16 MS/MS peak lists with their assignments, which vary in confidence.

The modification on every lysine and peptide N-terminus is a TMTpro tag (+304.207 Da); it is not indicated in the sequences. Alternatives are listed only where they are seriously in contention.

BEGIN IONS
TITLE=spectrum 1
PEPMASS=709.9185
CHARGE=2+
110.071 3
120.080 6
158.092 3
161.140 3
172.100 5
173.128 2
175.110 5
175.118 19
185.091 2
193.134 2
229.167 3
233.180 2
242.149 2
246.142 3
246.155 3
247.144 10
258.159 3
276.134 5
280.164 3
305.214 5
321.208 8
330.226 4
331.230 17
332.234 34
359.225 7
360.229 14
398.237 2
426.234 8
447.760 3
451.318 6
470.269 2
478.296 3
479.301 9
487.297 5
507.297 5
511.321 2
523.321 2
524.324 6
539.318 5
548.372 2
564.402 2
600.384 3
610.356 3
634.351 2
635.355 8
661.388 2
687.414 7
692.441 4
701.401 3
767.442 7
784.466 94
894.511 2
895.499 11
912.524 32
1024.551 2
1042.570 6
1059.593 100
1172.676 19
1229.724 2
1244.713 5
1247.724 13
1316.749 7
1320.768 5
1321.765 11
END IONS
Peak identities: -
What it could be: unknown
Measured neutral mass: 1417.822 Da

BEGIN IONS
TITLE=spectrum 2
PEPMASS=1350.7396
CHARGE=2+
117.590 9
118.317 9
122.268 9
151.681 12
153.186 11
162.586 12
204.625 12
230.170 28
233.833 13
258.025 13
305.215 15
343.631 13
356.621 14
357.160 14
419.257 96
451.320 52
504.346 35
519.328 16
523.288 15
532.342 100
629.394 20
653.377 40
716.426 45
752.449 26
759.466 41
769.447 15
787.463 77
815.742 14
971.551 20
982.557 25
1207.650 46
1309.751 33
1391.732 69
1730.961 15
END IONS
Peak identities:
532.342	b2+
419.257	b1+
787.463	b5+
1391.732	y10+
451.320	y1+
1207.650	y8+
716.426	b4+
759.466	a5+
653.377	y3+
504.346	a2+
1309.751	b10+
752.449	y4+
629.394	b3+
971.551	b7+
523.288	int(PSPLQ)
305.215	whole tag
769.447	b5-H2O+
What it could be: {"NLPSAPSPLQPSPETQVSDK": "confident"}
Molecular formula: C106[13C]14H196N26[15N]4O39
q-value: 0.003
Measured neutral mass: 2699.465 Da

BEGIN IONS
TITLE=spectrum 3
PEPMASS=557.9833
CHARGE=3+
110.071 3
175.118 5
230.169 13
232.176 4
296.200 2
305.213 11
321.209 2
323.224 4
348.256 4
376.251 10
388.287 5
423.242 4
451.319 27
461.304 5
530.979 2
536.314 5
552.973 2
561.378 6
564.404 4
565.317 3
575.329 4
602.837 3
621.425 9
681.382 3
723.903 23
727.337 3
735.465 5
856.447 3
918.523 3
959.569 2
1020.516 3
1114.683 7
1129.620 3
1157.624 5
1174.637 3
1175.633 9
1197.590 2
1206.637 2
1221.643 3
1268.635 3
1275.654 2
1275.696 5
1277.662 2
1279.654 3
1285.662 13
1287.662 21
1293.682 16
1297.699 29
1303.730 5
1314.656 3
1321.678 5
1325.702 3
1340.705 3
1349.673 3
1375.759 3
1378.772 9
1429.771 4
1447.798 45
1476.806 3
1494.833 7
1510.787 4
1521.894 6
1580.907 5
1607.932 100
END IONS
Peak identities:
451.319	y1+
305.213	whole tag
376.251	b1+
621.425	y3+
1157.624	b8-CH4SO+
735.465	y4+
348.256	a1+
564.404	y2+
575.329	y7++
1279.654	y8-NH3+
What it could be: {"AM[+15.9949]REENGLK": "fairly confident"}
Molecular formula: C58[13C]14H124N16[15N]4O22S
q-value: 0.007
Measured neutral mass: 1670.928 Da

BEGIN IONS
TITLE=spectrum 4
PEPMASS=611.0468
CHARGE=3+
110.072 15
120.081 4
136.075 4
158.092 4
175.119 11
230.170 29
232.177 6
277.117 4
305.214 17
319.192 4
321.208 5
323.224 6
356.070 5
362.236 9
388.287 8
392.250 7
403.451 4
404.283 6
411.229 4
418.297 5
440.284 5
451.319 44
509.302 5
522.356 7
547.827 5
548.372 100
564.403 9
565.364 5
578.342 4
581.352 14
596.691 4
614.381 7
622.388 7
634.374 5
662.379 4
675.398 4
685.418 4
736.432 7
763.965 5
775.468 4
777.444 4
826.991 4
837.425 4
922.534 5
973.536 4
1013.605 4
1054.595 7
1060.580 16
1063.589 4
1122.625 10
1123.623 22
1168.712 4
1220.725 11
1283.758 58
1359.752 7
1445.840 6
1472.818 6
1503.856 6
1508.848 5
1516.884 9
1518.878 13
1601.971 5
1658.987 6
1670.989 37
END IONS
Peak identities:
548.372	y2+
1283.758	b6+
451.319	y1+
305.214	whole tag
362.236	b1+
622.388	b3+
736.432	b4+
509.302	b2+
775.468	int(LNKD)
662.379	int(NKD)
120.081	imm. F
What it could be: {"GFLNKDPK": "fairly confident"}
Molecular formula: C66[13C]21H142N14[15N]6O21
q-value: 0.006
Measured neutral mass: 1830.119 Da

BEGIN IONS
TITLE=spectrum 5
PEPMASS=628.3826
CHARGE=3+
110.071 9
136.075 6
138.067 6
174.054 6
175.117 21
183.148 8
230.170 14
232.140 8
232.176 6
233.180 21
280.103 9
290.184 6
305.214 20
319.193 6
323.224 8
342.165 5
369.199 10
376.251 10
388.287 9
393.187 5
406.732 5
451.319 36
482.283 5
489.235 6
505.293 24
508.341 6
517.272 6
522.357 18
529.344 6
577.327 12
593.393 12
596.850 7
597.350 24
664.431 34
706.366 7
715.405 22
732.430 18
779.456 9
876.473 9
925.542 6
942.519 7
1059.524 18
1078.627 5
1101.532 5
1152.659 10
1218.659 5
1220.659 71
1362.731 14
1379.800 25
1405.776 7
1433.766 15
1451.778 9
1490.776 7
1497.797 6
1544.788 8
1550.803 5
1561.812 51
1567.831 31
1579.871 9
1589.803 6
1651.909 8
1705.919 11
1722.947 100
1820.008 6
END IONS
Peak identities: -
What it could be: not identified
Measured neutral mass: 1882.126 Da

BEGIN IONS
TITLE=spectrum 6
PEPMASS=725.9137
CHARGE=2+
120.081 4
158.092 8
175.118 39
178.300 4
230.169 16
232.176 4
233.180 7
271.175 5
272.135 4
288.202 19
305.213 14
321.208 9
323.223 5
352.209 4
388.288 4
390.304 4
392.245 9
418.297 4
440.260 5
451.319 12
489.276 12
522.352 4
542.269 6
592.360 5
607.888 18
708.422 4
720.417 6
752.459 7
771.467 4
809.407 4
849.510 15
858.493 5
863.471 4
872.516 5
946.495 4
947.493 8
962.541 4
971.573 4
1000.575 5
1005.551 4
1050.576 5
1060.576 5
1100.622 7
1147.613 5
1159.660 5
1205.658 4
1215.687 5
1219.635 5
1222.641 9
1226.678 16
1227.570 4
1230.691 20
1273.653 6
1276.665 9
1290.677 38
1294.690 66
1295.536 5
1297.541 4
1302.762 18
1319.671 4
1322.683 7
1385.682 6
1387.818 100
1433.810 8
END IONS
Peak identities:
175.118	y1+
305.213	whole tag
489.276	y4+
392.245	b1+
158.092	y1-NH3+
720.417	b4+
592.360	b3+
946.495	y8+
962.541	b6+
272.135	y2-NH3+
What it could be: {"SISQLESLNR": "leaning"}
Measured neutral mass: 1449.813 Da

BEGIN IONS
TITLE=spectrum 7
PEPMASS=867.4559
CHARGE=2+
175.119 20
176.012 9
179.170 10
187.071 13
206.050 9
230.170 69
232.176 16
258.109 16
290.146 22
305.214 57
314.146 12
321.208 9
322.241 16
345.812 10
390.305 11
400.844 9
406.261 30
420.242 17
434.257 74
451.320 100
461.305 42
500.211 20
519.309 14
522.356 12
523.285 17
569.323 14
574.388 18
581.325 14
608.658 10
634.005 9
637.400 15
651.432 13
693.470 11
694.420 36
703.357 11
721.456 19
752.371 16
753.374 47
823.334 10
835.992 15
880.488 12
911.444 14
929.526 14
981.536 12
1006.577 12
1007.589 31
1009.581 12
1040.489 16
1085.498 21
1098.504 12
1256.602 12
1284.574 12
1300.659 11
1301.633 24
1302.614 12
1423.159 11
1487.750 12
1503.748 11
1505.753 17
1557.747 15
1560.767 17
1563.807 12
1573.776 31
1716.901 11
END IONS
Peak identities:
451.320	y1+
434.257	b1+
305.214	whole tag
753.374	b4+
694.420	y3+
406.261	a1+
1040.489	b7+
637.400	y2+
581.325	b2+
911.444	b6+
880.488	y5+
981.536	y6+
1300.659	y9+
What it could be: {"EFGDTGEGWK": "fairly confident"}
Molecular formula: C66[13C]14H118N14[15N]4O24
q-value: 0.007
Measured neutral mass: 1732.897 Da

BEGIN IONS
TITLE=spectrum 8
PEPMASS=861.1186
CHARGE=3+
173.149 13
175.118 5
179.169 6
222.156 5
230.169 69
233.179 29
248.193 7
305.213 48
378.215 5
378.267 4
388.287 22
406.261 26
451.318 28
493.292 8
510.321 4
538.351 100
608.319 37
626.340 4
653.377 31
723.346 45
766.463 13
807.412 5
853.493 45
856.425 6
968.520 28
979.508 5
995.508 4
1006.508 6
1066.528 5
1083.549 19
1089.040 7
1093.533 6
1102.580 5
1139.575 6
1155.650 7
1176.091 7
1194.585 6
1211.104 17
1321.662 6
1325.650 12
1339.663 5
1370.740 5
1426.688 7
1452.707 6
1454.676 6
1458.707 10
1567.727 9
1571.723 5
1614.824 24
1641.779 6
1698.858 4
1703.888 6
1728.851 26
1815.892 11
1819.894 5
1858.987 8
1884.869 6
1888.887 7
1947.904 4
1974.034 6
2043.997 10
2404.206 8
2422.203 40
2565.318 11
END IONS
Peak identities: -
What it could be: unidentified
Measured neutral mass: 2580.334 Da

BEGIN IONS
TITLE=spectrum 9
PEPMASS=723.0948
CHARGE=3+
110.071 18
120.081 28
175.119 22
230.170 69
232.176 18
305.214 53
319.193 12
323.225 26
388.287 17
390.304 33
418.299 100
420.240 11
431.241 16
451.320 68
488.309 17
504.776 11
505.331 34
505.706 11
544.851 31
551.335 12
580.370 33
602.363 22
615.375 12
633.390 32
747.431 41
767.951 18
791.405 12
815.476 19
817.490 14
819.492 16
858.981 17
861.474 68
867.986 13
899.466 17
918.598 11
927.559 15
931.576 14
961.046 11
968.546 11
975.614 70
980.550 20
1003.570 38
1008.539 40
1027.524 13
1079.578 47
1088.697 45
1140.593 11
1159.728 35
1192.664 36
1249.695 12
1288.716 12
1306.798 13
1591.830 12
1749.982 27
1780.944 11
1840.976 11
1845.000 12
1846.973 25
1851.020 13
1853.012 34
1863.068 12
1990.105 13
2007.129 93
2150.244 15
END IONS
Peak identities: -
What it could be: none found
Measured neutral mass: 2166.263 Da

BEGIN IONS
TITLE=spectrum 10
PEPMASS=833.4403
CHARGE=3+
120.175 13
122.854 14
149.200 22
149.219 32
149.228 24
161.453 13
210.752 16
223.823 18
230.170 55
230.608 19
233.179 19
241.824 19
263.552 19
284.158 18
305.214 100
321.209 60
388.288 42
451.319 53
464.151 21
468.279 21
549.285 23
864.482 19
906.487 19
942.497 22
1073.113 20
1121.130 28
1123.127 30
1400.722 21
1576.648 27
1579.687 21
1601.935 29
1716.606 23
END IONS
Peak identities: -
What it could be: unassigned
Measured neutral mass: 2497.299 Da

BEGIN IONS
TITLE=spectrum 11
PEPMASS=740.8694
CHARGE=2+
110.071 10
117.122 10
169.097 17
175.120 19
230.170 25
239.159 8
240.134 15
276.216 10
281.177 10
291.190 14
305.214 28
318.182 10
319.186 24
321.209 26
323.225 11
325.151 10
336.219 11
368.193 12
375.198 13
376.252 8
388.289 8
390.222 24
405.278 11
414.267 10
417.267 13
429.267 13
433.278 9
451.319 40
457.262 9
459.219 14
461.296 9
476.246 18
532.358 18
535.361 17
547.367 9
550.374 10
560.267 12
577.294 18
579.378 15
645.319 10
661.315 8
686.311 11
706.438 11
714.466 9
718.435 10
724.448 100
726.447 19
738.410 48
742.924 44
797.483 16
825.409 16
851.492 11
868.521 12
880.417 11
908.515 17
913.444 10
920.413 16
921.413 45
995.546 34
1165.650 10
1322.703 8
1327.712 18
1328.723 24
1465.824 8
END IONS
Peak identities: -
What it could be: no confident match
Measured neutral mass: 1479.724 Da

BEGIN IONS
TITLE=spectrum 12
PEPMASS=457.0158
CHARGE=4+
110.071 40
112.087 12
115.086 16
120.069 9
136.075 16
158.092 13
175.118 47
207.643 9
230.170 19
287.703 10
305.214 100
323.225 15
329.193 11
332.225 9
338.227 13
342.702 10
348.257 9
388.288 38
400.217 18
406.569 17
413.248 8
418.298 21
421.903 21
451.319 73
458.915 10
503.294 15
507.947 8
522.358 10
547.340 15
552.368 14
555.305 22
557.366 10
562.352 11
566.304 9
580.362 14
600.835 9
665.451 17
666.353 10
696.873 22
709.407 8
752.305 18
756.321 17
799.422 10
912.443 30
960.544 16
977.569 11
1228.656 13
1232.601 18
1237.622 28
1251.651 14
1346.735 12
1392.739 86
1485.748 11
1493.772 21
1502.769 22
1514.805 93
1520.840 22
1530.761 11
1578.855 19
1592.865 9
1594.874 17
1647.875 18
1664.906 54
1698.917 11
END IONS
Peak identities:
305.214	whole tag
451.319	y1+
418.298	b1+
960.544	b5+
580.362	y2+
1251.651	y7+
1228.656	b7-NH3+
112.087	imm. R-NH3
562.352	y2-H2O+
287.703	b2++
458.915	b8+++
709.407	y3+
What it could be: {"LREQEREEK": "fairly confident"}
Molecular formula: C65[13C]14H135N19[15N]4O25
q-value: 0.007
Measured neutral mass: 1824.034 Da

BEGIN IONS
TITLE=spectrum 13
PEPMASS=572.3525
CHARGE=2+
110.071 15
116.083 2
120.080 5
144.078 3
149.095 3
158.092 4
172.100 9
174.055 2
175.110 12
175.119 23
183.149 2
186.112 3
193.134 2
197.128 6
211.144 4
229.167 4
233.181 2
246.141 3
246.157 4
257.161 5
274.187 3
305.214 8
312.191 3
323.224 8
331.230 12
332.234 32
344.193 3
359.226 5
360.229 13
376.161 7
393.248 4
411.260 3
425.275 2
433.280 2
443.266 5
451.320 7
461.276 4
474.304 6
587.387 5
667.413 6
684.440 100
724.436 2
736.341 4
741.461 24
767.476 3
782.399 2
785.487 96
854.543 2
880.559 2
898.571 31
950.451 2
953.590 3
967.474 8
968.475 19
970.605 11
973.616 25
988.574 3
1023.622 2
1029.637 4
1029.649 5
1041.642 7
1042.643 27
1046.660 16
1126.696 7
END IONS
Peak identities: -
What it could be: none found
Measured neutral mass: 1142.690 Da

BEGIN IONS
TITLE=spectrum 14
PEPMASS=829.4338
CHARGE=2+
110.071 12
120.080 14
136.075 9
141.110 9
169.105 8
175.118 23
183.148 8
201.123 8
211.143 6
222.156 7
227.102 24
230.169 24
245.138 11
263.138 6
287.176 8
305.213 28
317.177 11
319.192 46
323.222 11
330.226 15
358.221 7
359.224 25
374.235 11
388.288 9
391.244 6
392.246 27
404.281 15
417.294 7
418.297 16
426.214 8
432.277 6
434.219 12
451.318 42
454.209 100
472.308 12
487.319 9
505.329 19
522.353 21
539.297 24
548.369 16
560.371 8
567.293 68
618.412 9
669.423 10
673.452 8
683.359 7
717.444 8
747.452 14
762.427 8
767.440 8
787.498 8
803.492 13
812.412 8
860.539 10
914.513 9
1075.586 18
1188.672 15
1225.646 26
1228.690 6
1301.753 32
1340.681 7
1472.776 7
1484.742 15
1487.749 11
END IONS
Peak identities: -
What it could be: no peptide assigned
Measured neutral mass: 1656.853 Da

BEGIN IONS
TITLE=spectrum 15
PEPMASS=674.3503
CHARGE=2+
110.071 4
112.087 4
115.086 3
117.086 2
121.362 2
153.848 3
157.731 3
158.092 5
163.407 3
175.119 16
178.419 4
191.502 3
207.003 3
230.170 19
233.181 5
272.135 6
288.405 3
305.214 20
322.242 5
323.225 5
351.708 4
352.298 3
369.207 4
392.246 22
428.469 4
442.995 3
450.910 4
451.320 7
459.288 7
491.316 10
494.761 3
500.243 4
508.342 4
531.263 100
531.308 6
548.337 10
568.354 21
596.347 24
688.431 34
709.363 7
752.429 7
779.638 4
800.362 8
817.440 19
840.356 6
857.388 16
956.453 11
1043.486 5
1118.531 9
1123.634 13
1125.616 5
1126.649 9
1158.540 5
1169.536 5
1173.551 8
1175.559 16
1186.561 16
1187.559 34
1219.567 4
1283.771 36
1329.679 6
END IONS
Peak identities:
531.263	y6+
392.246	b1+
305.214	whole tag
817.440	b6+
857.388	y10+
175.119	y1+
956.453	y11+
548.337	b3+
491.316	b2+
800.362	y9+
840.356	y10-NH3+
272.135	y3-NH3+
158.092	y1-NH3+
112.087	imm. R-NH3
What it could be: {"SVGPGDGNAGGR": "leaning"}
Measured neutral mass: 1346.686 Da

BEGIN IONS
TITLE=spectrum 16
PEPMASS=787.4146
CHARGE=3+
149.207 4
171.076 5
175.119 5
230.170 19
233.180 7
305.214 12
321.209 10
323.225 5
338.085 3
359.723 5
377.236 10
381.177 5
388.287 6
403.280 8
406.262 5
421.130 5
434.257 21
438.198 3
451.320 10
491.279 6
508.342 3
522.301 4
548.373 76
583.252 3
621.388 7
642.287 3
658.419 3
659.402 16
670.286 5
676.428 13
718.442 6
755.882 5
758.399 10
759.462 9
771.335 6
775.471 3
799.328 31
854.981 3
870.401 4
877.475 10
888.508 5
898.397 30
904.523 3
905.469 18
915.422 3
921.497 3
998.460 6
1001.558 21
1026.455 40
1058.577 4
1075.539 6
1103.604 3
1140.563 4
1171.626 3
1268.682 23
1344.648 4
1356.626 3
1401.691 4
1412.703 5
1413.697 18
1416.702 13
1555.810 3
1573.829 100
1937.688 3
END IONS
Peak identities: -
What it could be: unknown
Measured neutral mass: 2359.222 Da

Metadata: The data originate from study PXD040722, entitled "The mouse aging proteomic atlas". Organism of origin: Mus musculus. Enzyme used for proteolysis: trypsin. The spectra were recorded on Orbitrap Fusion Lumos.